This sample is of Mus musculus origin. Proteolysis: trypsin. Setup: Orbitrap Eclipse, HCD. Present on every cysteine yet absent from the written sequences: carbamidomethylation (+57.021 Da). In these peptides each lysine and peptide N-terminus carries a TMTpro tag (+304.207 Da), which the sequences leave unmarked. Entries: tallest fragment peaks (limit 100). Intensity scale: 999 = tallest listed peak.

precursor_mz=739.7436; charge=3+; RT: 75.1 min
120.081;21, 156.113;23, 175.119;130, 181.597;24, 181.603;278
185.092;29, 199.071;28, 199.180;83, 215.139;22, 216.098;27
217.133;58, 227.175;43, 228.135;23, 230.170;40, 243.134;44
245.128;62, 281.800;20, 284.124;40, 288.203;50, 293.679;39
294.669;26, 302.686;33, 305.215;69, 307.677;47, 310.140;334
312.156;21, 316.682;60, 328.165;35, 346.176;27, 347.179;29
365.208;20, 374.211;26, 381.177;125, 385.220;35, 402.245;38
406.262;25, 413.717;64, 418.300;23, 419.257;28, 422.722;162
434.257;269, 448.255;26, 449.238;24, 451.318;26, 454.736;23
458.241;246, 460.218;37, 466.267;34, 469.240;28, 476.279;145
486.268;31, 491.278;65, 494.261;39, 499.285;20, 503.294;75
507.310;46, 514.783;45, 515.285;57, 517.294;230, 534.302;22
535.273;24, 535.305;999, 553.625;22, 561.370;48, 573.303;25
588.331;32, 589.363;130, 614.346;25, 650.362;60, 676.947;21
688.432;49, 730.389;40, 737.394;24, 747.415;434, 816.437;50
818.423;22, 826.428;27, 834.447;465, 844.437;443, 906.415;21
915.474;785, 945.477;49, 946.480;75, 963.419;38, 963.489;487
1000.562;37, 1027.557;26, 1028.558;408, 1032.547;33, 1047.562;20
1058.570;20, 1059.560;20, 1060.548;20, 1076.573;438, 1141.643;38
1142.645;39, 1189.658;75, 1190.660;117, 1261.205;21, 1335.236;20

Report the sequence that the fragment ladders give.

For precursor m/z 739.7436 and charge 3+: neutral mass 2216.209 Da.

y ladder (C-terminus first), start = water + proton (19.018):
y1 175.119: +156.101 = R
y2 288.203: +113.084 = L/I
y3 402.245: +114.042 = N
y4 503.294: +101.049 = T
y5 650.362: +147.068 = F
y6 747.415: +97.053 = P
y7 834.447: +87.032 = S
y8 963.489: +129.042 = E
y9 1076.573: +113.084 = L/I
y10 1189.658: +113.085 = L/I
From: last y ion; to: whole peptide (MH+); difference: 1027.56 = a gap (residues unknown)

b series | from N-terminus | start H+ (1.007):
b1 434.257: +433.250 = E with the terminal +304.21
b2 535.305: +101.048 = T
b? 844.437: +309.132 = a gap (residues unknown)
b? 915.474: +71.037 = A
b? 1028.558: +113.084 = L/I
b? 1141.643: +113.085 = L/I

So far the sequence reads ET<gap 309.132>ALLLESPFTNLR, with masses in place of the unread parts. L stands for leucine or isoleucine, which have the same mass.

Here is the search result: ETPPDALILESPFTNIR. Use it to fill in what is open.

PPD accounts for the 309.132 gap (calc. 309.132).
Total: 2216.201 Da calculated, 2216.209 Da from the precursor.

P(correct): 99%
Fragment ions:
- 535.305: b2
- 915.474: b6
- 963.489: y8
- 834.447: y7
- 844.437: b5
- 1076.573: y9
- 747.415: y6
- 1028.558: b7
- 310.140: internal PPD
- 434.257: b1
- 517.294: b2-H2O
- 175.119: y1
- 381.177: internal PPDA
- 199.180: internal LI-CO
- 503.294: y4
- 1189.658: y10
- 305.215: intact tag
- 245.128: internal PF
- 316.682: y5-H2O++
- 650.362: y5
- 217.133: internal PF-CO
- 288.203: y2
- 816.437: y7-H2O
- 945.477: y8-H2O
- 507.310: a2
- 243.134: internal LE
- 227.175: internal LI
- 284.124: internal PDA
- 730.389: y6-NH3
- 494.261: internal PPDAL
- 1142.645: b8 13C
- 402.245: y3
- 1141.643: b8
- 460.218: internal PFTN
- 1000.562: a7
- 328.165: internal PFT-H2O
- 385.220: y3-NH3
- 486.268: y4-NH3
- 185.092: internal SP
- 216.098: internal TN
- 346.176: internal PFT
- 826.428: b5-H2O
- 374.211: y6++
- 573.303: internal PFTNI
- 614.346: b3-H2O
- 406.262: a1
- 228.135: internal NI
- 215.139: internal LE-CO
- 120.081: F immonium
- 365.208: y6-H2O++
- 1058.570: y9-H2O